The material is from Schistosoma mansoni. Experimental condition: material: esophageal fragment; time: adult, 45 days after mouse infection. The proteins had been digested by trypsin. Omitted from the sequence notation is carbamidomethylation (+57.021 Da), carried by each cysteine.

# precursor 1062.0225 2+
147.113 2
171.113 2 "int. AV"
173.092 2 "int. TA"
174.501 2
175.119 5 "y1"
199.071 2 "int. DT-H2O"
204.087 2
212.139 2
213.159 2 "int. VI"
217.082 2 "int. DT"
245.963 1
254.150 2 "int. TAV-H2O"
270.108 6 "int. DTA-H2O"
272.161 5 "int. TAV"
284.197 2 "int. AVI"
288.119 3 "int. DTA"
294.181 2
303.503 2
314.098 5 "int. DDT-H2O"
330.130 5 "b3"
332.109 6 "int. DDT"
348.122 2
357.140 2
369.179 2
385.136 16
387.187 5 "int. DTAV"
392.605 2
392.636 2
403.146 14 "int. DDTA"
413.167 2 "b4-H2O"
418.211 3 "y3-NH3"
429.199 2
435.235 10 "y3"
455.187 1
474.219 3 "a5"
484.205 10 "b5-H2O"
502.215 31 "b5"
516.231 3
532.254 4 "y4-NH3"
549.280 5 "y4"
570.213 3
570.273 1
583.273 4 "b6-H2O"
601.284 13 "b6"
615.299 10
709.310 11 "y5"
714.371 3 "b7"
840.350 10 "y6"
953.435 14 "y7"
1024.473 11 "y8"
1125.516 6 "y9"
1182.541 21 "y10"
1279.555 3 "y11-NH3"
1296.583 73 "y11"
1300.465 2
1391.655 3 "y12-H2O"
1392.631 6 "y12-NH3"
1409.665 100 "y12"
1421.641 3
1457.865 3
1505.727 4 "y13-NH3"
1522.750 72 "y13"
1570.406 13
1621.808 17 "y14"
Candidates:
  VDDTAVIINGTALMCNPYR	0.99
Formula: C90H147N25O30S2
Precursor error: +5.5 ppm
Matched intensity: 87%
Protein: Dimethylargininase (A0A5K4F1Q9)
Taxon: Schistosoma mansoni
Precursor neutral mass: 2122.030 Da